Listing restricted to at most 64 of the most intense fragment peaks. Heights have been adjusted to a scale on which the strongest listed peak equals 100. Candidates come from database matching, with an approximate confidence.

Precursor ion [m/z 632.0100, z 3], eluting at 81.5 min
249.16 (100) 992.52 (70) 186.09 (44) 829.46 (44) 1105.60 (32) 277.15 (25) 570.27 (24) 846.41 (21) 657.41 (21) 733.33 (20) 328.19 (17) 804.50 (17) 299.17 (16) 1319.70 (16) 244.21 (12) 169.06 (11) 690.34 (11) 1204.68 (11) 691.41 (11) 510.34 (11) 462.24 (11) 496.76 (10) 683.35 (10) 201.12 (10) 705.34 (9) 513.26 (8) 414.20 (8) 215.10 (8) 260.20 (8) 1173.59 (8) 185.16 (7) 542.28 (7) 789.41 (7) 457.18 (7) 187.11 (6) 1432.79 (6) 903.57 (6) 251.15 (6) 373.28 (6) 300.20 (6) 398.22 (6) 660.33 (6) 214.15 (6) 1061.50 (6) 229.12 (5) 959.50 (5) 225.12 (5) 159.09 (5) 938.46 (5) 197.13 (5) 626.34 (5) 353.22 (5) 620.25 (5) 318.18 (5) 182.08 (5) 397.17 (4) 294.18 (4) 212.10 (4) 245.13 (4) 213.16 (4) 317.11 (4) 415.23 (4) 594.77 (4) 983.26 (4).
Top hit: YLGQIDVLYGDFHLIK (confident, 99%)
PTMs: none
Precursor mass error: +2.4 ppm
Matched intensity: 67%
Cleavages seen: 11 of 15
Protein match: ATPase ASNA1 homolog (EHI_177400, C4LY44)
Taxon: Entamoeba histolytica
Stretches of unproven order: Y1-L2, G3-Q4, G10-D11, I15-K16
Marked peaks: {"260.20": "y2 +IK", "373.28": "y3 +L", "510.34": "y4 +H", "657.41": "y5 +F", "829.46": "y7 +GD", "415.23": "y7++", "992.52": "y8 +Y", "496.76": "y8++", "1105.60": "y9 +L", "1204.68": "y10 +V", "1319.70": "y11 +D", "1432.79": "y12 +I", "277.15": "b2 +YL", "462.24": "b4 +GQ", "690.34": "b6 +ID", "789.41": "b7 +V", "249.16": "a2", "185.16": "internal VL-CO", "186.09": "internal GQ", "187.11": "internal DV-CO", "201.12": "internal ID-CO", "213.16": "internal VL", "215.10": "internal DV", "229.12": "internal ID", "251.15": "internal HL", "299.17": "internal LGQ", "328.19": "internal IDV", "398.22": "internal FHL", "414.20": "internal GQID", "457.18": "internal GDFH"}

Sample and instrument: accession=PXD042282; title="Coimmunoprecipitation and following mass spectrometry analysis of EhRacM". The sample originates from Entamoeba histolytica HM-1:IMSS. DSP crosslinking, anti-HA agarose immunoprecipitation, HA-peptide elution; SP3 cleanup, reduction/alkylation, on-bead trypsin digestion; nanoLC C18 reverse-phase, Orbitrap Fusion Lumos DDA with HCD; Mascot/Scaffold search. Conditions of this sample: strain: HM-1:IMSS; material: trophozoites; genotype: empty vector (pEhEx-HA mock); treatment: DSP crosslinking; medium: BIS medium; extract: anti-HA co-immunoprecipitation eluate. Peptides were produced with trypsin as the protease. Data were collected on Orbitrap Fusion Lumos.